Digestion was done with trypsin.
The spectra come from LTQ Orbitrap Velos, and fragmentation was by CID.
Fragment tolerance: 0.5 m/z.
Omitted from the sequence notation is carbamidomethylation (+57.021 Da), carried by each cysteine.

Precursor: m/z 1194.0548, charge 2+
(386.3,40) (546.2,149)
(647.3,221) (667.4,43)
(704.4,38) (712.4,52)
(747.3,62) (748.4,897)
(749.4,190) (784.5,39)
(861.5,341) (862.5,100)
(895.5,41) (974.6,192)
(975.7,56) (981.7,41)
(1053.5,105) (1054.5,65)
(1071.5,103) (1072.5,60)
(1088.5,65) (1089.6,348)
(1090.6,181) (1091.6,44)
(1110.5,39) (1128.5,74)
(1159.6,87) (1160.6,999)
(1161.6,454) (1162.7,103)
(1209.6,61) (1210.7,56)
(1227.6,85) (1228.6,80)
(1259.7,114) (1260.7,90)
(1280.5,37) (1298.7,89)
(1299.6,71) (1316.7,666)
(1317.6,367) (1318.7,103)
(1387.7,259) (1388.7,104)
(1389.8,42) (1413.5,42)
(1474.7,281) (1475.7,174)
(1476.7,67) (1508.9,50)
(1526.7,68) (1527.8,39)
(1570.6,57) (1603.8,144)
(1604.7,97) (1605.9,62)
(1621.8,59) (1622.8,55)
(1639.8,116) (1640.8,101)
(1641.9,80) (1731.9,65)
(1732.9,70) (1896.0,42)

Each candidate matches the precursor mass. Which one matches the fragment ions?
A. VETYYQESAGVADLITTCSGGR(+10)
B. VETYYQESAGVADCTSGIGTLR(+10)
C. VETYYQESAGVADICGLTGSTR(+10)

The answer is A, VETYYQESAGVADLITTCSGGR(+10). b and y ions with a match: 22 for A, 15 for B and 17 for C.

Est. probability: 99%
Interpreted peaks: 386.3 -> y4 | 546.2 -> y5 | 647.3 -> y6 | 748.4 -> y7 | 749.4 -> y7 M+1 | 784.5 -> b6 | 861.5 -> y8 | 862.5 -> y8 M+1 | 895.5 -> b7-18 | 974.6 -> y9 | 975.7 -> y9 M+1 | 1053.5 -> b9-18 | 1071.5 -> b9 | 1089.6 -> y10 | 1090.6 -> y10 M+1 | 1110.5 -> b10-18 | 1128.5 -> b10 | 1160.6 -> y11 | 1161.6 -> y11 M+1 | 1209.6 -> b11-18 | 1210.7 -> b11-18 M+1 | 1227.6 -> b11 | 1228.6 -> b11 M+1 | 1259.7 -> y12 | 1260.7 -> y12 M+1 | 1280.5 -> b12-18 | 1298.7 -> b12 | 1316.7 -> y13 | 1317.6 -> y13 M+1 | 1387.7 -> y14 | 1388.7 -> y14 M+1 | 1413.5 -> b13 | 1474.7 -> y15 | 1475.7 -> y15 M+1 | 1508.9 -> b14-18 | 1526.7 -> b14 | 1527.8 -> b14 M+1 | 1603.8 -> y16 | 1604.7 -> y16 M+1 | 1621.8 -> b15-18 | 1639.8 -> b15 | 1640.8 -> b15 M+1 | 1731.9 -> y17 | 1732.9 -> y17 M+1